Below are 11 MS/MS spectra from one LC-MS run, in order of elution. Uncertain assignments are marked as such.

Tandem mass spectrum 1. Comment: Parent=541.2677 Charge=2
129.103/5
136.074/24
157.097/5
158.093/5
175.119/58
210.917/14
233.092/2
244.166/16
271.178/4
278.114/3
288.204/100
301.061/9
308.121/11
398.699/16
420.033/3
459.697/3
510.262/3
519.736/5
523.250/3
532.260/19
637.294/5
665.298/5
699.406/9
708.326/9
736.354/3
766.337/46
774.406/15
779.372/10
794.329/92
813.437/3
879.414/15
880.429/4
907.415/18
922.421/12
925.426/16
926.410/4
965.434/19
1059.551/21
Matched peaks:
a2: 129.103
b2: 157.097
y1-NH3: 158.093
y1: 175.119
y2-NH3: 271.178
y2: 288.204
b3: 308.121
p-H2O^2+: 532.260
a9: 766.337
y8: 774.406
b9: 794.329
a10: 879.414
b10: 907.415
y10-NH3: 965.434
Plausible peptides:
#1 VGEAAASGELR and a sodium ion in place of a proton (+21.982 Da), position not fixed by the fragments, highly likely, 90%

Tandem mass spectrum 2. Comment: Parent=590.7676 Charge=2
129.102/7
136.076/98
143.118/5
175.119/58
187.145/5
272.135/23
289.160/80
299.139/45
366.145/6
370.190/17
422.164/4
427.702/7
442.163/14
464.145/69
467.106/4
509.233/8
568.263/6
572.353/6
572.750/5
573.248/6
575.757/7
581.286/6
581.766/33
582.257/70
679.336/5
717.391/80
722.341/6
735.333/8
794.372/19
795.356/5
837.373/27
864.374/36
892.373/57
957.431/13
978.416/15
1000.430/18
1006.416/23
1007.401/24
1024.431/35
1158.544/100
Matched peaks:
immonium Y: 136.076
y1: 175.119
y2-NH3: 272.135
y2: 289.160
a2: 299.139
y7^2+: 427.702
b3: 464.145
y8^2+: 509.233
p-H2O^2+: 581.766
p-NH3^2+: 582.257
y6: 717.391
y7-NH3: 837.373
a7: 864.374
b7: 892.373
a8: 978.416
y8-NH3: 1000.430
b8: 1006.416
Plausible peptides:
#1 YYDLSVENR + a sodium ion in place of a proton (+21.982 Da) (site open), highly likely, 90%

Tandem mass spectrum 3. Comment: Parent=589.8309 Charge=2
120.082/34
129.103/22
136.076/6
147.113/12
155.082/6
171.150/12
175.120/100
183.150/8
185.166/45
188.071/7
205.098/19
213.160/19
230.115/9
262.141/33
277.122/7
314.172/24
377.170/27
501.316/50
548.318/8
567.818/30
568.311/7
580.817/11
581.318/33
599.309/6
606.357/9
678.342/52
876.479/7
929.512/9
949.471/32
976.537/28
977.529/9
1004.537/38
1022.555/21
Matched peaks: -
Plausible peptides: unidentified

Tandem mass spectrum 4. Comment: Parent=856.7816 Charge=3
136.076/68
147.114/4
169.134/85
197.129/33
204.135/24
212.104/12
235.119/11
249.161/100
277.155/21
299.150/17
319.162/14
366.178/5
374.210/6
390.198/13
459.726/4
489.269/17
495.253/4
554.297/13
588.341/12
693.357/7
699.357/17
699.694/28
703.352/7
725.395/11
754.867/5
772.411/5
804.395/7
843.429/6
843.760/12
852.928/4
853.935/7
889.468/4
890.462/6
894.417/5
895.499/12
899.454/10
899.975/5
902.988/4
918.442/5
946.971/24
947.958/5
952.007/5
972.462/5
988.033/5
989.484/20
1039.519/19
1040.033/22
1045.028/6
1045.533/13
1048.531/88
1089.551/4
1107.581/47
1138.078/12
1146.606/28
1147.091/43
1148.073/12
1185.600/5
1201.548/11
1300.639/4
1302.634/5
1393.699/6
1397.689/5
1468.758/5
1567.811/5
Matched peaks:
immonium Y: 136.076
y1: 147.114
int(PV-CO): 169.134
int(PV): 197.129
y2: 204.135
int(PN): 212.104
int(PH): 235.119
a2: 249.161
b2: 277.155
y3: 319.162
b3: 374.210
y4: 390.198
y5: 489.269
y11^2+: 554.297
y6: 588.341
y7: 725.395
y18-H2O^2+: 890.462
y9: 895.499
y18^2+: 899.454
y21-H2O^2+: 1039.519
y21-NH3^2+: 1040.033
y21^2+: 1048.531
y11-H2O: 1089.551
y11: 1107.581
y23-NH3^2+: 1138.078
y23^2+: 1146.606
y14: 1393.699
Plausible peptides:
#1 YIPVPNSPHGINTAPDGIHVVAN[+0.9840]GK, almost certain, 99%

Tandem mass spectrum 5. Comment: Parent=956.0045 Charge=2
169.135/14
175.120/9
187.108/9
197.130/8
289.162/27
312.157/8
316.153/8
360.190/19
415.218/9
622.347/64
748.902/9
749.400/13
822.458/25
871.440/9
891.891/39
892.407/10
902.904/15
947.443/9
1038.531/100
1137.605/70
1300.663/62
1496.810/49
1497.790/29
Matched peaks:
int(PV-CO): 169.135
y1: 175.120
b2: 187.108
int(PV): 197.130
y3: 289.162
int(DPV): 312.157
int(SID): 316.153
int(PVY): 360.190
b4: 415.218
y6: 622.347
y14^2+: 748.902
y14^2+ M+1: 749.400
y8: 822.458
y10: 1038.531
y11: 1137.605
y12: 1300.663
y14: 1496.810
Plausible peptides:
#1 VSIDPVYVSESLPHVGGR, almost certain, 99%

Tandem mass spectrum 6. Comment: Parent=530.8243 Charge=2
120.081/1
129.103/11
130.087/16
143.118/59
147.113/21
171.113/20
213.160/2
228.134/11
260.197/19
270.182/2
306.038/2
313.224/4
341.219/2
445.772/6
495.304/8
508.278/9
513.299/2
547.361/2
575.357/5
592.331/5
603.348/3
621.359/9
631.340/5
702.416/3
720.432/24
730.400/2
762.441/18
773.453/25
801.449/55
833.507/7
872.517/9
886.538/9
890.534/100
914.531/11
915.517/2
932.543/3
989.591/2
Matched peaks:
y1-H2O: 129.103
y1-NH3: 130.087
a2: 143.118
y1: 147.113
b2: 171.113
int(LV): 213.160
b3: 228.134
y2: 260.197
int(VGL): 270.182
a4: 313.224
b4: 341.219
y8^2+: 445.772
y9^2+: 495.304
y4: 508.278
y5-H2O: 603.348
y5: 621.359
y6-H2O: 702.416
y6: 720.432
a8: 773.453
b8: 801.449
y7: 833.507
y8-H2O: 872.517
a9: 886.538
y8: 890.534
b9: 914.531
y9: 989.591
Plausible peptides:
#1 AVGLVLPELK with a sodium ion in place of a proton (+21.982 Da) (unlocalised), highly likely, 90%

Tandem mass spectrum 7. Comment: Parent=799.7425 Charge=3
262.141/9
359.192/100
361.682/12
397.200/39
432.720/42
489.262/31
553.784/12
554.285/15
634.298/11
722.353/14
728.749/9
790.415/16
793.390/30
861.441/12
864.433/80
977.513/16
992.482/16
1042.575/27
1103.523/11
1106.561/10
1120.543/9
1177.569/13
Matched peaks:
y2: 262.141
y3: 359.192
b7^2+: 361.682
b8^2+: 397.200
b9^2+: 432.720
b10^2+: 489.262
b11^2+: 553.784
b11^2+ M+1: 554.285
b6-NH3: 634.298
b7: 722.353
y7: 790.415
b8: 793.390
y8: 861.441
b9: 864.433
b10: 977.513
y9: 992.482
y10-NH3: 1103.523
b11: 1106.561
y10: 1120.543
Plausible peptides:
#1 HQISNAAAAIEAVQMAGFNIPDK selected as M+1, almost certain, 99%

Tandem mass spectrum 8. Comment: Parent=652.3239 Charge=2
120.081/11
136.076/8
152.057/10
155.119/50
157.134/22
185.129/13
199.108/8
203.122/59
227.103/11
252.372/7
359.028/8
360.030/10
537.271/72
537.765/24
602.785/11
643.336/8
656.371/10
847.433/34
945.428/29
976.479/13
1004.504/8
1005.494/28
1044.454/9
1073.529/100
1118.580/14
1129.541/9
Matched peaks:
immonium F: 120.081
int(PE-CO): 199.108
a2: 203.122
int(PE): 227.103
y9^2+: 537.271
y10^2+: 602.785
y7: 847.433
y8: 976.479
b9: 1044.454
y9: 1073.529
Plausible peptides:
#1 VMPEAFAEFLK + a sodium ion in place of a proton (+21.982 Da) (site open), highly likely, 90%

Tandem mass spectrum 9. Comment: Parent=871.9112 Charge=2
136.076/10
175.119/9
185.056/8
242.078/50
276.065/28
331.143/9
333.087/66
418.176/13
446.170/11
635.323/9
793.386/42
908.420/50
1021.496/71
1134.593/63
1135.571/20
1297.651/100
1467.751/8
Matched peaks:
immonium Y: 136.076
y1: 175.119
b2: 276.065
int(C[+57.0215]GI): 331.143
b3: 333.087
a4: 418.176
b4: 446.170
y5: 635.323
y7: 793.386
y8: 908.420
y9: 1021.496
y10: 1134.593
y11: 1297.651
y13: 1467.751
Plausible peptides:
#1 DC[+57.0215]GIYLLDSASEMLR, almost certain, 99%

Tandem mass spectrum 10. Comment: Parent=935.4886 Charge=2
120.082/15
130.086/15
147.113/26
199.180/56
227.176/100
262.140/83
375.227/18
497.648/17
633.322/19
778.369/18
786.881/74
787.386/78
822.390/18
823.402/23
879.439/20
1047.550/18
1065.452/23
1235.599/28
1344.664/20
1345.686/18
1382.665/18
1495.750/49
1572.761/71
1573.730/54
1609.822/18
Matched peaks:
immonium F: 120.082
y1-NH3: 130.086
y1: 147.113
a2: 199.180
b2: 227.176
y2: 262.140
y3: 375.227
y14-NH3^2+: 778.369
y14^2+: 786.881
y14^2+ M+1: 787.386
b12: 1235.599
y12: 1344.664
b13: 1382.665
b14: 1495.750
y14: 1572.761
Plausible peptides:
#1 ILAPMGTTDAIEFLIDK and a sodium ion in place of a proton (+21.982 Da), position not fixed by the fragments, highly likely, 90%

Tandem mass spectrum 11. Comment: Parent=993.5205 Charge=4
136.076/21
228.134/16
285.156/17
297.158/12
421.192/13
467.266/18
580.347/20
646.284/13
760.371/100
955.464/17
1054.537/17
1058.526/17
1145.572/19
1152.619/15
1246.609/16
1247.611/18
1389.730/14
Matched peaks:
immonium Y: 136.076
b2: 228.134
b3: 285.156
int(PQA): 297.158
y3: 421.192
b5-H2O: 467.266
b6-H2O: 580.347
y5-NH3: 646.284
y6: 760.371
y9: 1058.526
y10: 1145.572
y11: 1246.609
y11 M+1: 1247.611
b15: 1389.730
Plausible peptides:
#1 NLGISIPQAAAPAANYVPFAQSDSLLLTSGQLPLENC[+57.0215]K selected as M+2, about even, 60%
#2 other, about even, 40%

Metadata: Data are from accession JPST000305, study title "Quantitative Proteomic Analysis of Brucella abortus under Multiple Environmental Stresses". Taxonomy: Brucella abortus. Brucella abortus was exposed for 3 h to seven single stresses (serum, nutrient starvation, acid/heat/salt/osmotic, peroxide/nitric oxide, oxygen deficiency, iron limitation, polymyxin B) and a combined multi-stress, then compared with a control grown in tryptic soy broth. Label-free proteomics quantified the proteome changes, with two biological and two technical replicates per condition. Recorded for this sample: strain: 104-M; material: cells. Digested with trypsin. Analysis was carried out on Q Exactive.